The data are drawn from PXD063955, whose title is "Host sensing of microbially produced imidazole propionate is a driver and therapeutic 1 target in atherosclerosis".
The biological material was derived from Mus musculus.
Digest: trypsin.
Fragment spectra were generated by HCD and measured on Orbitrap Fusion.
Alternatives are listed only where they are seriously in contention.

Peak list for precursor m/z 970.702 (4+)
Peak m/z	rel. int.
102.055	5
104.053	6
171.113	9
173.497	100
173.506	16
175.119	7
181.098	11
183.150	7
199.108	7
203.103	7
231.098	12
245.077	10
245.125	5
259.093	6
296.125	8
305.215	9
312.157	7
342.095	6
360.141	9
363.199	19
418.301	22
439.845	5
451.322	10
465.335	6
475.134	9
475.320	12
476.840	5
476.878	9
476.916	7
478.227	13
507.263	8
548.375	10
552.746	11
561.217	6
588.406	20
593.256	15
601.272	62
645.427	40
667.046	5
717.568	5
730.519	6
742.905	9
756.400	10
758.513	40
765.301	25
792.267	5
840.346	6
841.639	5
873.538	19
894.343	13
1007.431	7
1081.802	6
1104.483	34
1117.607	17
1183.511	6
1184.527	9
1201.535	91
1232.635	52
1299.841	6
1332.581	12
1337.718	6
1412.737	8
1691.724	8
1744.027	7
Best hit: [+304.2071]-LGLGIDEDDPTVDDTSAAVTEEMPPLEGDDDTSR
Estimated probability: 0.99
Mods: a TMTpro tag on the N-terminus
Calculated mass: 3878.7700 Da
Intensity explained: 69%
Backbone bonds with an ion: 19 of 33
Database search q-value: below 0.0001
Observed mass: 3878.779 Da
Order taken from the database: E7-D8, P10-V19, T20-E22, G28-D29, T32-S33
Peak annotations:
102.055 imm. E
104.053 imm. M
171.113 GL internal
175.119 y(1)
181.098 PT-H2O internal
199.108 PT internal
203.103 TE-CO internal
231.098 TE internal
245.077 DE internal
245.125 y(2)-NH3
259.093 EE internal
305.215 intact tag
360.141 TEE internal
363.199 y(3)
418.301 b(1)
475.134 DEDD internal
475.320 b(2)
478.227 y(4)
552.746 y(10)++
588.406 b(3)
593.256 y(5)
601.272 y(11)++
645.427 b(4)
730.519 a(5)
758.513 b(5)
765.301 y(7)
873.538 b(6)
894.343 y(8)
1007.431 y(9)
1104.483 y(10)
1117.607 b(8)
1201.535 y(11)
1232.635 b(9)
1332.581 y(12)
1412.737 b(11)-H2O
1691.724 y(15)